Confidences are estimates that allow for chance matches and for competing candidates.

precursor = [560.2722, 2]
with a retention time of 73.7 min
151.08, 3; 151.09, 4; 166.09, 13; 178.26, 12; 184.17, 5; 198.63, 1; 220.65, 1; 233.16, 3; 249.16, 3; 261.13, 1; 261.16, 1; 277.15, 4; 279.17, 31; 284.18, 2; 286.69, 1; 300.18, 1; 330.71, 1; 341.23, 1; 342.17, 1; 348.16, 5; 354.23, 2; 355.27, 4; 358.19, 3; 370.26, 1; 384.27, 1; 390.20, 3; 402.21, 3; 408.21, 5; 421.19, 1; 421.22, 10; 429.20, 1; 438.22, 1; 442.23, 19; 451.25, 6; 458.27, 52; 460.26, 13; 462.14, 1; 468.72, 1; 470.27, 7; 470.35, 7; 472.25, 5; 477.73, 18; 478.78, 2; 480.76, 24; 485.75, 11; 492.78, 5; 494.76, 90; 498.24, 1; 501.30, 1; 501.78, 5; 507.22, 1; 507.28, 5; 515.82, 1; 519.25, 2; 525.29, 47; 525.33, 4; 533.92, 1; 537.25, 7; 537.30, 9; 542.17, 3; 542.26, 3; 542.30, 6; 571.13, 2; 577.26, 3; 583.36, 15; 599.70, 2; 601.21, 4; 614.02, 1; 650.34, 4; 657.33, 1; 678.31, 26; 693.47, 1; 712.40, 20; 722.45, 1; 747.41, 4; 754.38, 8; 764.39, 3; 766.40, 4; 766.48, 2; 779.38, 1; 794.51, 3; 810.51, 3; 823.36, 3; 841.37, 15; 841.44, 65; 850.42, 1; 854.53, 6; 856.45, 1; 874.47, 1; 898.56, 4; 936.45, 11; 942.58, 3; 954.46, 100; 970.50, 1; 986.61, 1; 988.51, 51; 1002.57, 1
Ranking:
1) TTYPNTYIF, near certain, 99%
PTMs: none; Calculated mass: 1118.5284 Da; Intensity explained: 28%; Bonds covered: 6 of 8; Residues the ladder does not order: T1-Y3
Assigned peaks:
y1: 166.09
y2-H2O: 261.16
y2: 279.17
b3-H2O: 348.16
y3: 442.23
b5: 577.26
y5: 657.33
b6: 678.31
y6: 754.38
b7-H2O: 823.36
b7: 841.37
b8-H2O: 936.45
b8: 954.46
Further peaks fit a co-eluting peptide: RLAELEEFI/2 at m/z 560.31, with b3 341.23, y3 408.21, b4 470.27, y4 537.25, b5 583.36, y5 650.34, b6 712.40, y6 779.38, b7 841.44, y7 850.42, b8 988.51

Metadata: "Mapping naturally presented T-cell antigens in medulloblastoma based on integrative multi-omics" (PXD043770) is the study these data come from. This one is from Homo sapiens. The spectra come from peptides that were not subjected to protease digestion. Note that the data were acquired on Orbitrap Fusion Lumos with CID fragmentation.